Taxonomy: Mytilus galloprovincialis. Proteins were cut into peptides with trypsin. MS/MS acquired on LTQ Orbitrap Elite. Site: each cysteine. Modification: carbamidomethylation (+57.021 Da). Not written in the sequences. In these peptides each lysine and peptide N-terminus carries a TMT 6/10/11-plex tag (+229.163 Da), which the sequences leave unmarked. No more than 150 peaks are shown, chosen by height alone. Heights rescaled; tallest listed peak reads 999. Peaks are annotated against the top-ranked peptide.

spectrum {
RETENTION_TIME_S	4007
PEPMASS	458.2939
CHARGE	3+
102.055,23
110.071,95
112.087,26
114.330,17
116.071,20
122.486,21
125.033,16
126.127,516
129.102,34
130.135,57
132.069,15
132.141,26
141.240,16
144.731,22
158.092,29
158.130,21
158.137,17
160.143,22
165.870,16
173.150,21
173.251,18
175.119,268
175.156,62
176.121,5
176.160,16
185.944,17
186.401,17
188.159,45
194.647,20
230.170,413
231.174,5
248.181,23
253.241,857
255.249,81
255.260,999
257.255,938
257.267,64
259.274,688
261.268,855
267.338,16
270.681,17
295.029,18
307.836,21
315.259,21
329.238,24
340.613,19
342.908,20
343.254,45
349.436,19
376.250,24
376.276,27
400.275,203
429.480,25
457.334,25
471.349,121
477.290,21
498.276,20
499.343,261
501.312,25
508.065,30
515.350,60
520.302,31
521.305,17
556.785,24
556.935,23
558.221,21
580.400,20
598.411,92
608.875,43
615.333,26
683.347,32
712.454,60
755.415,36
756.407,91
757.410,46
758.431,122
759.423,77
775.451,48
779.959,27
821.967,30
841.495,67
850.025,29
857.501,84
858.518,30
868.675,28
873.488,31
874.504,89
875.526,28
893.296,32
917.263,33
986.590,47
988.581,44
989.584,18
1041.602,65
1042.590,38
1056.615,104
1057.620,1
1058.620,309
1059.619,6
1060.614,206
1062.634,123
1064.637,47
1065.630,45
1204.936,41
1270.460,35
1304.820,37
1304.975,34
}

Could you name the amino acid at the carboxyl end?
It is arginine (R).

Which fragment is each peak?
175.119 y1, 343.254 b1, 400.275 b2, 499.343 b3, 598.411 b4, 712.454 b5, 841.495 b6, 158.092 y1-NH3, 515.350 y2-NH3, 758.431 y4-NH3, 857.501 y5-NH3, 580.400 b4-H2O, 315.259 a1, 471.349 a3, 102.055 E immonium, 112.087 R-NH3 immonium, 230.170 tag ion, 126.127 reporter, 130.135 reporter, 176.121 y1 isotope, 231.174 tag ion isotope

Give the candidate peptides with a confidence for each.
LGVVNEKR [high]

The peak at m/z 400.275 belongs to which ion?
Peak at m/z 400.275, assigned b2: the first 2 residues (LG), charge 1+.